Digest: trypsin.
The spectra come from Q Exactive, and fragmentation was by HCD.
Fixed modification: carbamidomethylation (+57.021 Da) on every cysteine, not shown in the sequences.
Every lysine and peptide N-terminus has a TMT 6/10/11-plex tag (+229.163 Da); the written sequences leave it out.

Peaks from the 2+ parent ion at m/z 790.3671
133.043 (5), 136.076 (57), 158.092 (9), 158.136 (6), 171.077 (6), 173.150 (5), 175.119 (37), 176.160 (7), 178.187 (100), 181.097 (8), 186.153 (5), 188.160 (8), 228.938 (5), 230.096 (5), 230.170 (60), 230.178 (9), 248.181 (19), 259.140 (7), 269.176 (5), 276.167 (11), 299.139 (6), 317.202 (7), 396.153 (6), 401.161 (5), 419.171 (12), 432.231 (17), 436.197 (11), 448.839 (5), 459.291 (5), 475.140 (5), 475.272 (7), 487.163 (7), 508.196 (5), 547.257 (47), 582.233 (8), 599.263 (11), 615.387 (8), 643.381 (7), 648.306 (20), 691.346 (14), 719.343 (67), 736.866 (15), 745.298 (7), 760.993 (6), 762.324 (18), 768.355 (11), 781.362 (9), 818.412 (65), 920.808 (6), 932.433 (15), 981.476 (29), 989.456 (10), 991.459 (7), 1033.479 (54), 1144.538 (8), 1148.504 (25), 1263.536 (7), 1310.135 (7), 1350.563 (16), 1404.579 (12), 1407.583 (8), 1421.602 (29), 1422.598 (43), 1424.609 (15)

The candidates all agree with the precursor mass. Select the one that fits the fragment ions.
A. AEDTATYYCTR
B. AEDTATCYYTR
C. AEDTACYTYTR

Candidate A: AEDTATYYCTR.

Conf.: 98%
Interpreted peaks:
  133.043 imm C(cam)
  136.076 imm Y
  158.092 y1-NH3
  175.119 y1
  230.170 intact tag
  259.140 y2-NH3
  276.167 y2
  419.171 y3-NH3
  436.197 y3
  487.163 int(YYC)
  582.233 y4-NH3
  599.263 y4
  745.298 y5-NH3
  762.324 y5
  781.362 precursor-H2O²⁺
  818.412 b6
  981.476 b7
  1144.538 b8